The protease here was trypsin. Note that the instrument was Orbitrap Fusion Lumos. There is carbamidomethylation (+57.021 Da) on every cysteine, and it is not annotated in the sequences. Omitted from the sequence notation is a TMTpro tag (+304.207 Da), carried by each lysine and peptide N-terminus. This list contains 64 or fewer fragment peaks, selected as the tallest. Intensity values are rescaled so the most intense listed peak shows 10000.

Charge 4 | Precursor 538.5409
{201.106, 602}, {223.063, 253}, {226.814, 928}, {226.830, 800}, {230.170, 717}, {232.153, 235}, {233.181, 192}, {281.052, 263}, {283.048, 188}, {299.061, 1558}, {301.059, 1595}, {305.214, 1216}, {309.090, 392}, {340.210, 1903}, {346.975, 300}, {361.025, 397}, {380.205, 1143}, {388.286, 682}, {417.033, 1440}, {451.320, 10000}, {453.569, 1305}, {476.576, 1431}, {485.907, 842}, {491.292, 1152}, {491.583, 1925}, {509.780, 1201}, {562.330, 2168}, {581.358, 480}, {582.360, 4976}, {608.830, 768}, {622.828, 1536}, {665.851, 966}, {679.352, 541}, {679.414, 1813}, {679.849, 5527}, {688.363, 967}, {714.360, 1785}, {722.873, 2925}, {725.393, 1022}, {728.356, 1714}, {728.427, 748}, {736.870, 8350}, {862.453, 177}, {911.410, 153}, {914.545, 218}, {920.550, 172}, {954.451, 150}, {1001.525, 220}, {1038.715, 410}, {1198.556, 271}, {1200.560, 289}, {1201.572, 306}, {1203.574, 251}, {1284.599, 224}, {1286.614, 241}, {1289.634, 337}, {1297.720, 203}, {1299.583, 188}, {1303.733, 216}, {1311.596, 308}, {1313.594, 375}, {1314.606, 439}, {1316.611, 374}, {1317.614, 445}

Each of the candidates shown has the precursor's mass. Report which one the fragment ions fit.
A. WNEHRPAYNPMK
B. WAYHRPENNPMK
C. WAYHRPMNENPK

Choice B, WAYHRPENNPMK. Number of matched b and y ions: 9 for A, 14 for B and 6 for C.

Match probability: 0.99
Assignments: 451.320 -> y1 | 736.870 -> b9 2+ | 679.849 -> b8 2+ | 582.360 -> y2 | 562.330 -> b2 | 491.583 -> b9 3+ | 340.210 -> y3 2+ | 679.414 -> y3 | 728.356 -> b9-NH3 2+ | 622.828 -> b7 2+ | 453.569 -> b8 3+ | 305.214 -> tag ion | 509.780 -> b5 2+ | 491.292 -> b1 | 725.393 -> b3 | 1001.525 -> b5-NH3 | 862.453 -> b4